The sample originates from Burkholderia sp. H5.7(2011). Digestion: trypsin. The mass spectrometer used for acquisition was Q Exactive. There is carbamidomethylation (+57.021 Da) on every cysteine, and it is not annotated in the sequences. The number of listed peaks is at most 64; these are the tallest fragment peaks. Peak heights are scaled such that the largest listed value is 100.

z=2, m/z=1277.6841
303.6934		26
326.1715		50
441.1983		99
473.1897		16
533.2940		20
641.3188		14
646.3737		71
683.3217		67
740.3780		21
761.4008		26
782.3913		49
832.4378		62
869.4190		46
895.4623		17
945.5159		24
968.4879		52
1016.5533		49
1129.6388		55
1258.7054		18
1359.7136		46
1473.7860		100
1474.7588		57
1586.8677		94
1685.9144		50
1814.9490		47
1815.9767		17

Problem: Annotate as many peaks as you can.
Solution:
- y5, 533.2940
- y6, 646.3737
- y7, 761.4008
- y8, 832.4378
- y9, 945.5159
- y10, 1016.5533
- y11, 1129.6388
- y12, 1258.7054
- y13, 1359.7136
- y14, 1473.7860
- y15, 1586.8677
- y16, 1685.9144
- y17, 1814.9490
- b7, 740.3780
- b8, 869.4190
- b9, 968.4879
- int PID, 326.1715
- int PIDD, 441.1983
- int PIDDIE, 683.3217

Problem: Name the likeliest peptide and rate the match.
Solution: {"VSPIDDIEVINTELALADLGTVEK": 0.99}

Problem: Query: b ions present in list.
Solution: b7, b8 and b9.